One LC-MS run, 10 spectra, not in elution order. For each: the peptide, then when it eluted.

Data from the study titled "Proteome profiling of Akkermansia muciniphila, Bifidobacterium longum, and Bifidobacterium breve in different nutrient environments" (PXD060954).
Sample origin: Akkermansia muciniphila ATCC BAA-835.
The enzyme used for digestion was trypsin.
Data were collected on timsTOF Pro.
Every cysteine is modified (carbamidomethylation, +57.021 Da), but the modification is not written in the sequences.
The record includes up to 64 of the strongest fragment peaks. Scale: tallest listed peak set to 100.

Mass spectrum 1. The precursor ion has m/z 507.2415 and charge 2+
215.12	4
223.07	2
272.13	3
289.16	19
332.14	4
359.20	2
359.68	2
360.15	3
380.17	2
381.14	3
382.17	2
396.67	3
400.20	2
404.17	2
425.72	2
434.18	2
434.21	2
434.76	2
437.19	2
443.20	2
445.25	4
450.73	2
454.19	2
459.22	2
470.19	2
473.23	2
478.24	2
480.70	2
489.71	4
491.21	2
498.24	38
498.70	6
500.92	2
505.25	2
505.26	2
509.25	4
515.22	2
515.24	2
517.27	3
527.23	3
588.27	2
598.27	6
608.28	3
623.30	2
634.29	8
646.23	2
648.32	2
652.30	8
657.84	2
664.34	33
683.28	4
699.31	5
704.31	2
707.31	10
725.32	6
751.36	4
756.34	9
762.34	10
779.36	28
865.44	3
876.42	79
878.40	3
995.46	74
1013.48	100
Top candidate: HPDFLDNR, 99%
Peak assignments: 289.16 is y(2) +NR | 517.27 is y(4) +LD | 664.34 is y(5) +F | 779.36 is y(6) +D | 876.42 is y(7) +P | 725.32 is b(6) | 762.34 is y(6)-NH3 | 332.14 is b(3)-H2O | 707.31 is b(6)-H2O | 498.24 is prec-H2O++ | 1013.48 is prec | 473.23 is int(PDFL) | 491.21 is int(DFLD) | 588.27 is int(PDFLD)
RT (min): 11.0

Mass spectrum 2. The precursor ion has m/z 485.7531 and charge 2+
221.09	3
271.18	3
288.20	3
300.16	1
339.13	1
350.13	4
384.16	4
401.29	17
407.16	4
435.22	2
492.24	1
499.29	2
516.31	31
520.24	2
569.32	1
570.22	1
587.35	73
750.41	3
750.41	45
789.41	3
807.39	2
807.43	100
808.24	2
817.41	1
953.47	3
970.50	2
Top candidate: YGYADIIR, 99%
Peak assignments: 288.20 is y(2) +IR | 401.29 is y(3) +I | 516.31 is y(4) +D | 587.35 is y(5) +A | 750.41 is y(6) +Y | 807.43 is y(7) +G | 221.09 is b(2) +YG | 384.16 is b(3) +Y | 570.22 is b(5) +AD | 271.18 is y(2)-NH3 | 499.29 is y(4)-NH3 | 970.50 is prec | 300.16 is int(ADI) | 350.13 is int(YAD) | 407.16 is int(GYAD)
RT (min): 16.0

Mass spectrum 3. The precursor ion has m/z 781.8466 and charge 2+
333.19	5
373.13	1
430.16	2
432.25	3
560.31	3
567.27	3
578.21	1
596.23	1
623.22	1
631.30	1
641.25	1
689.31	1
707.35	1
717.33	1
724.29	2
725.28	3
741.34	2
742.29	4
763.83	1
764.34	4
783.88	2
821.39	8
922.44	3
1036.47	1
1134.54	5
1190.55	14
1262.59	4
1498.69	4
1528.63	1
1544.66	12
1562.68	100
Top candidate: EGDAGPNTGGM(+15.99)GAVASR, 99%
Peak assignments: 333.19 is y(3) +ASR | 432.25 is y(4) +V | 560.31 is y(6) +GA | 707.35 is y(7) +M(+15.99) | 821.39 is y(9) +GG | 922.44 is y(10) +T | 1036.47 is y(11) +N | 567.27 is y(12)++ +P | 1190.55 is y(13) +G | 631.30 is y(14)++ +A | 717.33 is y(16)++ +GD | 373.13 is b(4) | 430.16 is b(5) +G | 641.25 is b(7) +PN | 742.29 is b(8) +T | 724.29 is b(8)-H2O | 725.28 is b(8)-NH3 | 1562.68 is prec
RT (min): 7.4

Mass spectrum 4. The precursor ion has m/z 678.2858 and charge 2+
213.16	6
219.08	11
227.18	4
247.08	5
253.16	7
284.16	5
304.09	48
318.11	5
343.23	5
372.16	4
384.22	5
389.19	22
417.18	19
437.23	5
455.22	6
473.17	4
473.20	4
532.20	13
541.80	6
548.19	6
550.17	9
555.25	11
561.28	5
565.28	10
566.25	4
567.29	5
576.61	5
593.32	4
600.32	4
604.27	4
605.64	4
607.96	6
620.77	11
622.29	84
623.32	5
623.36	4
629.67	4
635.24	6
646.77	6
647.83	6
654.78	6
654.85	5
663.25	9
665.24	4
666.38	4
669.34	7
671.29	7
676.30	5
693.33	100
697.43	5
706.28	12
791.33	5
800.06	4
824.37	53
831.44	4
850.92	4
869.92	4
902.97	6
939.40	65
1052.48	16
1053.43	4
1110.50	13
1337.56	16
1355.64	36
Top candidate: DMGIDMAGEFNR, 99%
Peak assignments: 565.28 is y(4) | 622.29 is y(5) +G | 693.33 is y(6) +A | 824.37 is y(7) +M | 939.40 is y(8) +D | 1052.48 is y(9) +I | 555.25 is y(10)++ +G | 620.77 is y(11)++ +M | 247.08 is b(2) +DM | 304.09 is b(3) +G | 417.18 is b(4) +I | 532.20 is b(5) +D | 663.25 is b(6) +M | 604.27 is y(5)-H2O | 676.30 is y(6)-NH3 | 219.08 is a(2) | 318.11 is int(DMA)
RT (min): 17.8

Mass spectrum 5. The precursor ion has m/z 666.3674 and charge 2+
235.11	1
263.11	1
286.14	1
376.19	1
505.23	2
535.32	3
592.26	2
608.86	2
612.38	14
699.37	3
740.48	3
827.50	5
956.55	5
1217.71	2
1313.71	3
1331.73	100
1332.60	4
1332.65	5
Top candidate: DFLESKPLINR, 99%
Peak assignments: 612.38 is y(5) | 740.48 is y(6) +K | 827.50 is y(7) +S | 956.55 is y(8) +E | 535.32 is y(9)++ +L | 608.86 is y(10)++ +F | 263.11 is b(2) +DF | 376.19 is b(3) +L | 505.23 is b(4) +E | 592.26 is b(5) +S | 235.11 is a(2) | 1331.73 is prec
RT (min): 15.8

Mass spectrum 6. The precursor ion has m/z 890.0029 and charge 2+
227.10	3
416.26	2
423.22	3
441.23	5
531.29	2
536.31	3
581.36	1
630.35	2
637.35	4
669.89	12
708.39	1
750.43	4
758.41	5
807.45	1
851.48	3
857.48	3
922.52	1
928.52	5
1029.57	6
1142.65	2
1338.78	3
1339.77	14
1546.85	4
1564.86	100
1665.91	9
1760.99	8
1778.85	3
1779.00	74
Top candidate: LTPEPVLTAVQVDQLR, 99%
Peak assignments: 416.26 is y(3) +QLR | 531.29 is y(4) +D | 630.35 is y(5) +V | 758.41 is y(6) +Q | 857.48 is y(7) +V | 928.52 is y(8) +A | 1029.57 is y(9) +T | 1142.65 is y(10) +L | 1338.78 is y(12) +PV | 669.89 is y(12)++ | 1564.86 is y(14) +PE | 1665.91 is y(15) +T | 441.23 is b(4) | 637.35 is b(6) +PV | 750.43 is b(7) +L | 851.48 is b(8) +T | 922.52 is b(9) +A | 1546.85 is y(14)-H2O | 423.22 is b(4)-H2O | 1779.00 is prec | 227.10 is int(PE) | 536.31 is int(PEPVL) | 581.36 is int(PVLTAV)
RT (min): 20.9

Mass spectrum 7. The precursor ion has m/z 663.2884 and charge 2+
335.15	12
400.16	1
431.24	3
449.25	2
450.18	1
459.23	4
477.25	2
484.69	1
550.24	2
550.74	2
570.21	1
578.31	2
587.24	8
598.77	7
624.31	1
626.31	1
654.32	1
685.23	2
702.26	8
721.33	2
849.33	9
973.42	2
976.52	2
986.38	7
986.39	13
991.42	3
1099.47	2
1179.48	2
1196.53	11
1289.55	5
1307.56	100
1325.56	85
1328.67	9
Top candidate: EPIHFDHDCR, 99%
Peak assignments: 335.15 is y(2) +CR | 450.18 is y(3) +D | 587.24 is y(4) +H | 702.26 is y(5) +D | 849.33 is y(6) +F | 986.39 is y(7) +H | 1099.47 is y(8) +I | 550.24 is y(8)++ | 1196.53 is y(9) +P | 598.77 is y(9)++ | 477.25 is b(4) | 624.31 is b(5) +F | 991.42 is b(8) +DHD | 570.21 is y(4)-NH3 | 685.23 is y(5)-NH3 | 484.69 is y(7)-H2O++ | 459.23 is b(4)-H2O | 721.33 is b(6)-H2O | 973.42 is b(8)-H2O | 449.25 is a(4) | 1325.56 is prec | 400.16 is int(HFD) | 550.74 is y(8)++ M+1
RT (min): 9.0

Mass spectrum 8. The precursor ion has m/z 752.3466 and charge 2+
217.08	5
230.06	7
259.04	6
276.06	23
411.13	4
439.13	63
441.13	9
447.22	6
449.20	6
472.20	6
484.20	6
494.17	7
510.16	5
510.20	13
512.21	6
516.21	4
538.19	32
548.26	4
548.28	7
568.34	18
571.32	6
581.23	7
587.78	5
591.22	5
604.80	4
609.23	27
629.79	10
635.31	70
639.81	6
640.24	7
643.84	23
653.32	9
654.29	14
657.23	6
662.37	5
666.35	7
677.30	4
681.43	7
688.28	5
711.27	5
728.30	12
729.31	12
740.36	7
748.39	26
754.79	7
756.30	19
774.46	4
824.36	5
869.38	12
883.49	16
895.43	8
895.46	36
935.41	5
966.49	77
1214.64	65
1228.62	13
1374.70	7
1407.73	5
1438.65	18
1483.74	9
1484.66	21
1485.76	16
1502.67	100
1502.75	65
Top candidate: CDYVAFLSTNTGR, 99%
Peak assignments: 447.22 is y(4) | 548.28 is y(5) +T | 635.31 is y(6) +S | 748.39 is y(7) +L | 895.46 is y(8) +F | 966.49 is y(9) +A | 1228.62 is y(11) +YV | 276.06 is b(2) +CD | 439.13 is b(3) +Y | 538.19 is b(4) +V | 609.23 is b(5) +A | 756.30 is b(6) +F | 869.38 is b(7) +L | 591.22 is b(5)-H2O | 411.13 is a(3) | 510.20 is a(4) | 581.23 is a(5) | 728.30 is a(6) | 449.20 is int(DYVA)
RT (min): 18.5

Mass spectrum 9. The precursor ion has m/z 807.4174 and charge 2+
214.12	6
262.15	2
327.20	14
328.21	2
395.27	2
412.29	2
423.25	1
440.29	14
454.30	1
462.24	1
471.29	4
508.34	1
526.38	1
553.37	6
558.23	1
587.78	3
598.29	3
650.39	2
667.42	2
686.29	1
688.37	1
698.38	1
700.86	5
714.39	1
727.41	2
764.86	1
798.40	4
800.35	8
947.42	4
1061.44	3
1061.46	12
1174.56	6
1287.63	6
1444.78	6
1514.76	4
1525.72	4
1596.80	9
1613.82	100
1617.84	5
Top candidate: VNILINFSDHAQDK, 99%
Peak assignments: 598.29 is y(5) | 800.35 is y(7) +SD | 947.42 is y(8) +F | 1061.46 is y(9) +N | 1174.56 is y(10) +I | 587.78 is y(10)++ | 1287.63 is y(11) +L | 700.86 is y(12)++ +I | 1514.76 is y(13) +N | 214.12 is b(2) +VN | 327.20 is b(3) +I | 440.29 is b(4) +L | 553.37 is b(5) +I | 667.42 is b(6) +N | 650.39 is b(6)-NH3 | 412.29 is a(4) | 798.40 is prec-H2O++ | 1613.82 is prec | 454.30 is int(NILI)
RT (min): 18.3

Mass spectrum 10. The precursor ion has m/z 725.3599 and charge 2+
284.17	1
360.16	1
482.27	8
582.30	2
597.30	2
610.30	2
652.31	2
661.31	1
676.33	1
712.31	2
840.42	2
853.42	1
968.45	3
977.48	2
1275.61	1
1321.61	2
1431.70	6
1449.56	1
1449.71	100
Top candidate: VMELHKDDPTHK, 99%
Peak assignments: 284.17 is y(2) +HK | 482.27 is y(4) +PT | 597.30 is y(5) +D | 840.42 is y(7) +KD | 977.48 is y(8) +H | 360.16 is b(3) +VME | 610.30 is b(5) +LH | 853.42 is b(7) +KD | 968.45 is b(8) +D | 652.31 is b(11)++ +PTH | 1449.71 is prec
RT (min): 7.0